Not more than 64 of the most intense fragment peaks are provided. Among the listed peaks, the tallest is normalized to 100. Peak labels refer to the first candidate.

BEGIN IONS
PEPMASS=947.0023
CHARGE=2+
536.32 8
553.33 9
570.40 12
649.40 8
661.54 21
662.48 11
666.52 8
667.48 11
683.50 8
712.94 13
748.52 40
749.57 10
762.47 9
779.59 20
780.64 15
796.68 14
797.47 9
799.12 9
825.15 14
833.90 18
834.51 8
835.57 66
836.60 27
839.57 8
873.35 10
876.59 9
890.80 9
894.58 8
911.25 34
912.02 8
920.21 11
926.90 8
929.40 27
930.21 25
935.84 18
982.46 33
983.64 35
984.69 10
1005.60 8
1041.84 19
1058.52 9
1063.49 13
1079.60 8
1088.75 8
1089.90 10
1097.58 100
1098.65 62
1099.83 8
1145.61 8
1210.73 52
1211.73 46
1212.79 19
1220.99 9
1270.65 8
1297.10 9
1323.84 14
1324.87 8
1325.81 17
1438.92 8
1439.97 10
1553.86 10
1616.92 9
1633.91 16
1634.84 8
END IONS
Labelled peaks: 1097.58 -> y10 | 835.57 -> y8 | 1098.65 -> y10 iso1 | 1210.73 -> y11 | 1211.73 -> y11 iso1 | 748.52 -> y7 | 982.46 -> y9 | 836.60 -> y8 iso1 | 661.54 -> y6 | 779.59 -> b7-NH3 | 1633.91 -> b15 | 1323.84 -> y12 | 796.68 -> b7 | 570.40 -> b5 | 749.57 -> y7 iso1 | 1058.52 -> b9 | 1616.92 -> b15-NH3 | 553.33 -> b5-NH3 | 890.80 -> y16(2+) | 1324.87 -> y12 iso1 | 1634.84 -> b15 iso1 | 666.52 -> b6-NH3 | 683.50 -> b6 | 1145.61 -> b10 | 894.58 -> b8-NH3 | 1079.60 -> y10-H2O | 1438.92 -> y13
Candidates, best first: {"LNLNDLLDFSSSTNVLK": 0.99}
Modified residues: none
Calculated mass: 1891.9891 Da
Error: +0.5 ppm
Matched intensity: 57%
Order not fixed by the main ion series: N2-N4, S12-V15, L16-K17

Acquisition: Species listed for the study: Bathymodiolus thermophilus and Bathymodiolus azoricus. Sample conditions: material: gill tissue. Protease: trypsin. Fragment tolerance: 0.5 m/z.